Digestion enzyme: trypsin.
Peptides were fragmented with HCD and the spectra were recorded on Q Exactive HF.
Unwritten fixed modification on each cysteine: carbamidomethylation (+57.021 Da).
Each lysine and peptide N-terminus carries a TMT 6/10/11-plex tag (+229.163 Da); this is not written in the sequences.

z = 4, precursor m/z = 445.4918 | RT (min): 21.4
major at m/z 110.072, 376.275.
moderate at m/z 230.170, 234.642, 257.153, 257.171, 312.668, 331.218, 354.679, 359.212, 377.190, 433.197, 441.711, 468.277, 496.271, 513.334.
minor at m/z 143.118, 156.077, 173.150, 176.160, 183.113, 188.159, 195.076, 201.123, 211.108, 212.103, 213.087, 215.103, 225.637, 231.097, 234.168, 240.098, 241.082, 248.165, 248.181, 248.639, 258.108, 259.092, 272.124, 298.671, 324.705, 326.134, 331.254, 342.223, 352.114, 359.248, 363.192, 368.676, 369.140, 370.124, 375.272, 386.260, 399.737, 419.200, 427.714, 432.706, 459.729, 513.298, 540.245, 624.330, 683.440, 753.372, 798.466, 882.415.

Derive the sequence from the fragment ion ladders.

From precursor m/z 445.4918 and charge 4+, the neutral mass comes to 1777.938 Da.

The y-ion series, read from the C-terminus, with a start of 19.018 (water plus a proton):
y1 376.275: +357.257 = K(+229.16)
y2 513.334: +137.059 = H
y4 683.440: +170.106 = tentatively A + V, or G + L/I, order unknown
y5 798.466: +115.026 = D
Interval from the last y ion to the full peptide (MH+): 980.48 = a stretch of undetermined residues

Starting from a proton (1.007), the b series reads from the N-terminus:
b1 359.212: +358.205 = E with the terminal +229.16
b2 496.271: +137.059 = H
b3 624.330: +128.059 = Q
b4 753.372: +129.042 = E
b5 882.415: +129.043 = E

From b 882.415, y 798.466 and the neutral mass: 99.07 = V

These singly charged ions give only part of the sequence: EHQEEVD[gap 170.106]HK.

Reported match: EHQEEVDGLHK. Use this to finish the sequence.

- GL: calculated 170.106, observed 170.106
The whole peptide comes to 1777.936 Da, against 1777.938 measured.

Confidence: 99%
Ion assignments: immonium H = 110.072; internal-VD = 215.103; tag ion = 230.170; internal-EE-CO = 231.097; internal-QE-H2O = 240.098; internal-EE-H2O = 241.082; b2++ = 248.639; y2++ = 257.171; internal-QE = 258.108; internal-EE = 259.092; internal-VDG = 272.124; b3++ = 312.668; a1 = 331.218; y4++ = 342.223; b1 = 359.212; y1-NH3 = 359.248; b4-NH3++ = 368.676; y1 = 376.275; b4++ = 377.190; y5++ = 399.737; b5-H2O++ = 432.706; b5-NH3++ = 433.197; b5++ = 441.711; a2 = 468.277; b2 = 496.271; y2 = 513.334; b7-NH3++ = 540.245; b3 = 624.330; y4 = 683.440; b4 = 753.372; y5 = 798.466; b5 = 882.415